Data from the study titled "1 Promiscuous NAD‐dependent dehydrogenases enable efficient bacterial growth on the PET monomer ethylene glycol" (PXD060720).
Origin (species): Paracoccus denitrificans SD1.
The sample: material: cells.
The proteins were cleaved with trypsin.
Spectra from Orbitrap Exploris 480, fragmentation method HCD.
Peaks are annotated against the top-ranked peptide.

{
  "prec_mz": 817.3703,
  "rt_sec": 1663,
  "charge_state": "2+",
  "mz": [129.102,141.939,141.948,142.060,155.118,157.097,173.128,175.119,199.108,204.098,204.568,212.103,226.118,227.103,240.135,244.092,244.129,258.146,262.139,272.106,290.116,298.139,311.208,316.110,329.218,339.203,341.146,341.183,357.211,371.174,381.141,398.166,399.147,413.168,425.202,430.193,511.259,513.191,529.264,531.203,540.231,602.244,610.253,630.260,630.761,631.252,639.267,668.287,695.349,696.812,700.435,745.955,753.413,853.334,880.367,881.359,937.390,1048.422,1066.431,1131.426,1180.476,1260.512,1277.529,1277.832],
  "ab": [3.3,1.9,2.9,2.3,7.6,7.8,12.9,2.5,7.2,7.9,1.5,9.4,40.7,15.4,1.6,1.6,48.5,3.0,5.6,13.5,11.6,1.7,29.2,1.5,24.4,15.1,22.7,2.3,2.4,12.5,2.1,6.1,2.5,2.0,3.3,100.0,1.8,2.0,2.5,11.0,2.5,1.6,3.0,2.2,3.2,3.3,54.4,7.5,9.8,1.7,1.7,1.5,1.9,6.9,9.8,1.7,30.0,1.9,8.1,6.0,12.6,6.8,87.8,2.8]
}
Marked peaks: a2 129.102, b2 157.097, internal-PN 212.103, b3-18 226.118, internal-GSI-18 240.135, internal-NE 244.092, b3 244.129, internal-GSI 258.146, y2 262.139, a4 329.218, b4-18 339.203, internal-PNE 341.146, b4 357.211, internal-PNEG 398.166, y3 425.202, y4 540.231, y11-18^2+ 630.260, y11-18^2+ iso1 630.761, y11^2+ 639.267, y5 668.287, y7 880.367, y8 937.390, y9-18 1048.422, y9 1066.431, y10 1180.476, y11-17 1260.512, y11 1277.529
Proposed peptides:
1. VGSIPNEGPDQDYDK - firm, 99%
PTMs: none
Error: -0.4 ppm
Matched intensity: 58%
Bonds covered: 11 of 14
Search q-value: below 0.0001
Protein: Phosphonate metabolism protein PhnM (Pden_4421, A1BAE1)
Organism: Paracoccus denitrificans
Neutral mass: 1632.726 Da